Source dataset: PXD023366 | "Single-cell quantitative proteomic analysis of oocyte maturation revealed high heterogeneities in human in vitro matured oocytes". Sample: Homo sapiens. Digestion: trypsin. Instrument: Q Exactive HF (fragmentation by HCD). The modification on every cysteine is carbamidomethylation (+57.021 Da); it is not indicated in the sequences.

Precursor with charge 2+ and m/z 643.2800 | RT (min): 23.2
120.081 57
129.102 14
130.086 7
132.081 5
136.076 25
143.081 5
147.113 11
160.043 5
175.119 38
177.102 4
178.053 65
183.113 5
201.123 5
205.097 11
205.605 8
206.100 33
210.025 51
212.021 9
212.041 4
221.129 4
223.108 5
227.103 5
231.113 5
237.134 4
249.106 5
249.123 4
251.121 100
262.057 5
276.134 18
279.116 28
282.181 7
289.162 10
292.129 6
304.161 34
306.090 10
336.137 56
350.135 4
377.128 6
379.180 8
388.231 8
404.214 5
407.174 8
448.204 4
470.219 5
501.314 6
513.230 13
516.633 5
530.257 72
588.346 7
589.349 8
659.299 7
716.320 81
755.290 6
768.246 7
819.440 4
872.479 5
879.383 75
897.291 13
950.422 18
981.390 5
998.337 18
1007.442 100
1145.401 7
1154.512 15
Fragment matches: 175.119 = y1, 304.161 = y2, 530.257 = y4, 659.299 = y5, 716.320 = y6, 879.383 = y7, 950.422 = y8, 1007.442 = y9, 1154.512 = y10, 279.116 = b2, 336.137 = b3, 407.174 = b4, 513.230 = y4-NH3, 251.121 = a2, 379.180 = a4, 177.102 = FG-CO internal, 205.097 = FG internal, 227.103 = EP internal, 276.134 = FGA internal, 292.129 = GAY internal, 350.135 = YGE internal, 120.081 = imm F, 136.076 = imm Y
Best match: MFGAYGEPEER
Confidence in the match: confident
Alternatives: none in contention
Modified residues: none
Elemental formula: C56H80N14O19S
Precursor mass error: +0.7 ppm
Share of listed intensity explained: 66%
Bond coverage: 9 of 10
Organism: Homo sapiens
Measured neutral mass: 1284.545 Da